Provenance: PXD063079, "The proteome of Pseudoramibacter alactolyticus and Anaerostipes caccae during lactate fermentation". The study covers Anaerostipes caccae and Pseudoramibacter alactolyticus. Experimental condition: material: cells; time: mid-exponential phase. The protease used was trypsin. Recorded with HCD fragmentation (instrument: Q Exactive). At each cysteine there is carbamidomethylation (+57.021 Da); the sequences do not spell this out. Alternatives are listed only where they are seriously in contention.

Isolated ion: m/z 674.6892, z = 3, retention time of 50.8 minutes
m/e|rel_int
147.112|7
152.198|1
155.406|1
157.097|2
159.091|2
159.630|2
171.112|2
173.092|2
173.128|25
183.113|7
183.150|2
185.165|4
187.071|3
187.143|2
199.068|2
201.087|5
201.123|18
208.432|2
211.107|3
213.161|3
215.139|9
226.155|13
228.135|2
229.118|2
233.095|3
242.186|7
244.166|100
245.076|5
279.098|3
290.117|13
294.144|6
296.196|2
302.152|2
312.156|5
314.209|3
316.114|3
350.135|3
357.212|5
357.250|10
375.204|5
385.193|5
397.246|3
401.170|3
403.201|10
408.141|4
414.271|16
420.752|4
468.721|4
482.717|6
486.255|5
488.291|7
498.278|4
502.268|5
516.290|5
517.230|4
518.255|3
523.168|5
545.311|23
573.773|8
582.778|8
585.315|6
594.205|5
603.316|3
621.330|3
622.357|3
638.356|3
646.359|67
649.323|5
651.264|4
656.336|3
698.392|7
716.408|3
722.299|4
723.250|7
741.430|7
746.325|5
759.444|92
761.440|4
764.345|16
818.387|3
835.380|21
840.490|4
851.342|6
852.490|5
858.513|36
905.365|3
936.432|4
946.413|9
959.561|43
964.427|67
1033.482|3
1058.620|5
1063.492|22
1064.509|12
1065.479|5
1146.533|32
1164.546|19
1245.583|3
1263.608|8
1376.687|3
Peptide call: LKDEYDAEVTVLTMGLPK (0.99)
Modifications: none
Molecular formula: C90H148N20O30S
Theoretical neutral mass: 2021.0391 Da
Bonds covered: 16 of 17
Stretches of unproven order: L1-K2
Fragment assignments:
244.166	y2
759.444	y7
964.427	b8
646.359	y6
959.561	y9
858.513	y8
1146.533	b10-H2O
173.128	internal VT-CO
545.311	y5
1063.492	b9
835.380	b7
1164.546	b10
201.123	internal VT
764.345	b6
414.271	y4
226.155	y2-H2O
290.117	internal TMG
403.201	internal LTMG
357.250	y3
215.139	internal LT
946.413	b8-H2O
573.773	b10-H2O^2
582.778	b10^2
1263.608	b11
242.186	b2
741.430	y7-H2O
147.112	y1
183.113	internal VT-H2O
482.717	b8^2
245.076	internal DE
523.168	internal DEYD
357.212	b3
649.323	b5
201.087	internal AE
486.255	b4
1058.620	y10
185.165	internal VL-CO
408.141	internal DEY
936.432	a8
420.752	y8-H2O^2
213.161	internal VL
233.095	internal TM
1376.687	b12
279.098	internal YD
316.114	internal DAE
397.246	y4-NH3
211.107	internal EV-H2O
187.071	internal DA
350.135	internal YDA
314.209	internal TVL
187.143	internal LT-CO
302.152	internal MGL
296.196	internal TVL-H2O
229.118	internal EV
171.112	internal GL
173.092	internal AE-CO